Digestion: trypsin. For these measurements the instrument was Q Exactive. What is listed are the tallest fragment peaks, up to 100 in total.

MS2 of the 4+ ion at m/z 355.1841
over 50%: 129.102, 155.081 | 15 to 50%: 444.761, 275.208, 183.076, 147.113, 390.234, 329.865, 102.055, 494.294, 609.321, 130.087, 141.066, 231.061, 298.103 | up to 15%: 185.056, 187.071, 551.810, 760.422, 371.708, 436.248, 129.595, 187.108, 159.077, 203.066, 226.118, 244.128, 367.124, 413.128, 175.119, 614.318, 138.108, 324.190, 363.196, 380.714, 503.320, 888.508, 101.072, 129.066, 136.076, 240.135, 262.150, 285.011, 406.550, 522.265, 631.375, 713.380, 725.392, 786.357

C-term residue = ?
That is lysine (K).

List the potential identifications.
EADDVKEQIDKK
Probability: 0.99

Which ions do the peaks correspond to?
immonium Q: 101.072
a1: 102.055
y1-H2O: 129.102
y2-NH3^2: 129.595
y1-NH3: 130.087
y2^2: 138.108
y1: 147.113
int AD-CO: 159.077
b2-H2O: 183.076
int AD: 187.071
y3-NH3^2: 187.108
int DD-CO: 203.066
int DD: 231.061
int DK: 244.128
y2: 275.208
b3-H2O: 298.103
y8^3: 329.865
y6-H2O^2: 371.708
y6^2: 380.714
y3: 390.234
y10^3: 406.550
b4-H2O: 413.128
y7-NH3^2: 436.248
y7^2: 444.761
y8^2: 494.294
y4: 503.320
y9^2: 551.810
y10^2: 609.321
y5: 631.375
y6: 760.422
y7: 888.508

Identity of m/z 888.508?
The signal at m/z 888.508 corresponds to y7, namely the last 7 residues (KEQIDKK), charge 1+.

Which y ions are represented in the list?
y1, y2, y3, y4, y5, y6, y7, y8, y9 and y10.

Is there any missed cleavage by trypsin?
Missed after K6 and K11; count 2.